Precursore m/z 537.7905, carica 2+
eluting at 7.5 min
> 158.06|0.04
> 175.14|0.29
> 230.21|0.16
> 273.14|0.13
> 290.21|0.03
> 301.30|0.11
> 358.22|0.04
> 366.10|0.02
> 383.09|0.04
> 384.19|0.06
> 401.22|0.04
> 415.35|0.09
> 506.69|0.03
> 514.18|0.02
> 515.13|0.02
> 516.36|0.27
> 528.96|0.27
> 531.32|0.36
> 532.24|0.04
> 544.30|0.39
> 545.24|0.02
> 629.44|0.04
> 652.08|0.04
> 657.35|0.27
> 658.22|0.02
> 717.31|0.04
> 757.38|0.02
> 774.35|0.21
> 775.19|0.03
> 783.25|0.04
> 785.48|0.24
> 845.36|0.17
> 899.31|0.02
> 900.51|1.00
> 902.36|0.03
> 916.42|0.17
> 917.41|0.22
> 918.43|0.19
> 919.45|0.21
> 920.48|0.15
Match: [TMT6plex]-AGGELQDR - 0.99
Modifications: a TMT 6/10/11-plex tag on the N-terminus | Formula: C41[13C]4H76N13[15N]O16 | Calculated monoisotopic mass: 1073.5668 Da | Precursor error: -0.4 ppm | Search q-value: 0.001 | Neutral mass: 1073.566 Da | Residues whose order the peaks leave open: none
Assigned peaks: 175.14: y1 | 290.21: y2 | 531.32: y4 | 717.31: y6 | 774.35: y7 | 301.30: b1 | 358.22: b2 | 415.35: b3 | 544.30: b4 | 657.35: b5 | 785.48: b6 | 900.51: b7 | 158.06: y1-NH3 | 401.22: y3-NH3 | 514.18: y4-NH3 | 516.36: a4 | 629.44: a5 | 273.14: y2-NH3 or a1 | 528.96: p-H2O 2+ | 532.24: y4 13C | 545.24: b4 13C | 658.22: b5 13C | 775.19: y7 13C

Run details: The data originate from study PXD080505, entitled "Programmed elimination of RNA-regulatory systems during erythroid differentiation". Species in the dataset: Homo sapiens and Mus musculus. Conditions of this sample: material: sorted blood reticulocytes; method: TMT multiplexed, SPS-MS3 with FAIMS; fraction: BPRP fraction 05. Enzyme used for proteolysis: trypsin. The experiment used CID for fragmentation. Low-resolution MS/MS; allow 0.5 m/z on fragment masses.